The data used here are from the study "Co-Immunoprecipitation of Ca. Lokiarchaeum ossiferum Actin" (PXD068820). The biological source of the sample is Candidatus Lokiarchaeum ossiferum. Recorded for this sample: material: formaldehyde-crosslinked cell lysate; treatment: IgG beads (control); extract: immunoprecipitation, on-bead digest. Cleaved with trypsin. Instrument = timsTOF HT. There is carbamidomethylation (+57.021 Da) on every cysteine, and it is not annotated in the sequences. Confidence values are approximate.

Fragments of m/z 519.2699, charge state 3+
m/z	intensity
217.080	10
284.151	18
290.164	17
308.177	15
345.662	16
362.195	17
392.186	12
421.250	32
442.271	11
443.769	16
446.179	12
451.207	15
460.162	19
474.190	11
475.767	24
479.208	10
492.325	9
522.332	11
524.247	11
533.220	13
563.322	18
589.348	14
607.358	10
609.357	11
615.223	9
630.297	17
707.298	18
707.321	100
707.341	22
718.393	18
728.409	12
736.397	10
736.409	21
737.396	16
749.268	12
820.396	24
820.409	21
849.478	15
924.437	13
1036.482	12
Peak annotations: y6 at 707.321 | y7 at 820.409 | y9 at 1036.482 | b3 at 308.177 | b4 at 421.250 | b6 at 607.358 | b7 at 736.397 | b8 at 849.478 | b9++ at 475.767 | b3-H2O at 290.164 | b6-H2O at 589.348 | b7-H2O at 718.393 | internal SE at 217.080
Putative peptide: HGLIVSEITQDESK
Match probability: 99%
PTMs: none
Explained intensity: 43%
Backbone bonds with an ion: 7 of 13
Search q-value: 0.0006
Source protein: Small ribosomal subunit protein eS4 (rps4e, A0ABY6HV52)
Species: Candidatus Lokiarchaeum
Residues whose order the peaks leave open: H1-L3, Q10-K14